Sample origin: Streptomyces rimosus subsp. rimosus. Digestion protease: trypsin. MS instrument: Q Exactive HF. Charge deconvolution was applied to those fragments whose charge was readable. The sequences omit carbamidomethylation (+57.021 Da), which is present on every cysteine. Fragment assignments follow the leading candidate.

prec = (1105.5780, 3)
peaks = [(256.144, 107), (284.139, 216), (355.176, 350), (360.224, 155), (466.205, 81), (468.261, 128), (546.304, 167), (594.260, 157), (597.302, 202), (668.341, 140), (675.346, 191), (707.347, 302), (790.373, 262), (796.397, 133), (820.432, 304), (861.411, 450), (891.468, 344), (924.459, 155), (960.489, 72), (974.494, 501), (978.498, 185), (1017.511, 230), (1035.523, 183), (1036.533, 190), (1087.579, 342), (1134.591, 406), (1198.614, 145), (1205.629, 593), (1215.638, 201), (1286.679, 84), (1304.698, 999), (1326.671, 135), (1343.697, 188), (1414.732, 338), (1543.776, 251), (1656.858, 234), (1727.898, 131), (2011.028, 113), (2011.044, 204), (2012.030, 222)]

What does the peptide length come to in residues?
The peptide has 31 residues.

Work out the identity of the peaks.
360.224 = y3, 546.304 = y4, 675.346 = y5, 790.373 = y6, 861.411 = y7, 974.494 = y8, 1087.579 = y9, 1215.638 = y10, 1343.697 = y11, 1414.732 = y12, 1543.776 = y13, 1656.858 = y14, 1727.898 = y15, 2011.028 = y17, 466.205 = b5, 594.260 = b6, 707.347 = b7, 820.432 = b8, 891.468 = b9, 978.498 = b10, 1035.523 = b11, 1134.591 = b12, 1205.629 = b13, 1304.698 = b14, 1198.614 = y10-NH3, 1326.671 = y11-NH3, 960.489 = b10-H2O, 1017.511 = b11-H2O, 1286.679 = b14-H2O, 256.144 = int PW-CO, 284.139 = int PW, 355.176 = int PWA, 468.261 = int PWAL, 597.302 = int PWALE, 668.341 = int PWALEA, 1036.533 = b11+i, 2012.030 = y17+i

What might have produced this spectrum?
1) GEHAAQILASGVAVPWALEAQQILADEWNVK	confident

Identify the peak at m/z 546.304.
m/z 546.304, ion y4, the last 4 residues (WNVK), charge 1+.

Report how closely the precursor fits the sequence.
The mass error is +0.8 ppm, as the calculated m/z is 1105.5771.